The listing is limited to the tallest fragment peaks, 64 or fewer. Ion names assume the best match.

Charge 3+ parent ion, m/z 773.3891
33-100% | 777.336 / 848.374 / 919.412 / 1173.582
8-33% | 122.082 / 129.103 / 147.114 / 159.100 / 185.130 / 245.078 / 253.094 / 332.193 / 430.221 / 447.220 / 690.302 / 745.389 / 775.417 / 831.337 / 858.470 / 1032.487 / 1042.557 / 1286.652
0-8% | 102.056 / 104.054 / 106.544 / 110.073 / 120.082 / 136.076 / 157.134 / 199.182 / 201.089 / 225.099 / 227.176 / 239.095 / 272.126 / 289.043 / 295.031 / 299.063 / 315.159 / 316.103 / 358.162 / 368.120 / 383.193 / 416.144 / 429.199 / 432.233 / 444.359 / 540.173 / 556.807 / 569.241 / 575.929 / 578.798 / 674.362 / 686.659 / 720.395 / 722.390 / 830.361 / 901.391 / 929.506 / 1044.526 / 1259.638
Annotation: 102.056: Imm-E; 104.054: Imm-M; 129.103: y(1)-H2O; 147.114: y(1); 157.134: int(IA-CO); 185.130: int(IA); 201.089: int(AE); 227.176: int(LI); 245.078: int(DE); 332.193: y(3); 358.162: int(DEL); 429.199: int(LADE); 447.220: y(4); 674.362: b(6); 690.302: y(6); 745.389: b(7); 777.336: y(7); 830.361: y(8)-H2O; 831.337: y(8)-NH3; 848.374: y(8); 858.470: b(8); 901.391: y(9)-H2O; 919.412: y(9); 929.506: b(9); 1032.487: y(10); 1044.526: b(10); 1173.582: b(11); 1286.652: b(12)
Proposed peptide: MKTIAEALADELIAASNEDGQK
P(correct): 99%
Chemical formula: C97H164N26O37S
Calculated monoisotopic mass: 2317.1471 Da
Share of listed intensity explained: 74%
Bonds covered: 14 of 21
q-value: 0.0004
Precursor neutral mass: 2317.145 Da

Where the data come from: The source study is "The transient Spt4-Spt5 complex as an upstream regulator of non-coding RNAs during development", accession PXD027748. The sample comes from Paramecium tetraurelia. Experimental condition: material: whole-cell extract; time: beginning of sexual cycle (meiosis); medium: WGP medium, then starved; extract: anti-FLAG immunoprecipitate. Proteins were digested with trypsin. Data were collected on Q Exactive.